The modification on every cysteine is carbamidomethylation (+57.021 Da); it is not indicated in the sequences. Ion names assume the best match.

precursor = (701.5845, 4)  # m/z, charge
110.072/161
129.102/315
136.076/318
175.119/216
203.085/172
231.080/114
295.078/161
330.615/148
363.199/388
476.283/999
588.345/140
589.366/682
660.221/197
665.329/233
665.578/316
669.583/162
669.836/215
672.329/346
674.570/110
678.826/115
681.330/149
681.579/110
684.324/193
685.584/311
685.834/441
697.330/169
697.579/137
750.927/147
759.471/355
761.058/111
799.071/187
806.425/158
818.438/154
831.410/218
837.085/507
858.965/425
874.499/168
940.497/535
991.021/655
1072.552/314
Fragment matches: 175.119: y1 +R, 363.199: y3 +TS, 476.283: y4 +L, 589.366: y5 +I, 759.471: y7 +GL, 874.499: y8 +D, 750.927: y13 2+, 858.965: y15 2+ +SE, 940.497: y16 2+ +Y, 991.021: y17 2+ +T, 1072.552: y18 2+ +Y, 761.058: y19 3+ +H, 799.071: y21 3+ +GG, 837.085: y22 3+ +N, 295.078: b2 +M[Oxidation]M[Oxidation], 660.221: b6, 330.615: b6 2+, 231.080: b2-CH4SO, 685.584: p-CH4SO 4+, 697.330: p-NH3 4+, 110.072: immonium H, 136.076: immonium Y, 685.834: p-CH4SO 4+ M+1, 697.579: p-NH3 4+ M+1
Match: M[Oxidation]M[Oxidation]NGGHYTYSENRVEKDGLILTSR, probability 0.99
Mods: oxidation on M1 and oxidation on M2 | Theoretical neutral mass: 2802.3065 Da | Bonds covered: 14 of 23 | From protein: Parkinson disease protein 7 (PARK7, Q99497) | Location: 133-156 | Precursor neutral mass: 2802.309 Da

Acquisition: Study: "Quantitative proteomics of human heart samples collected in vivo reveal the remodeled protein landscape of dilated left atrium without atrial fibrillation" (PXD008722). Organism: Homo sapiens. Sample conditions: material: right atrium biopsy; clinical group: mitral valve regurgitation; fraction: 7. Proteolysis was carried out with trypsin. Mass spectrometer: Q Exactive. Fragmentation method: HCD.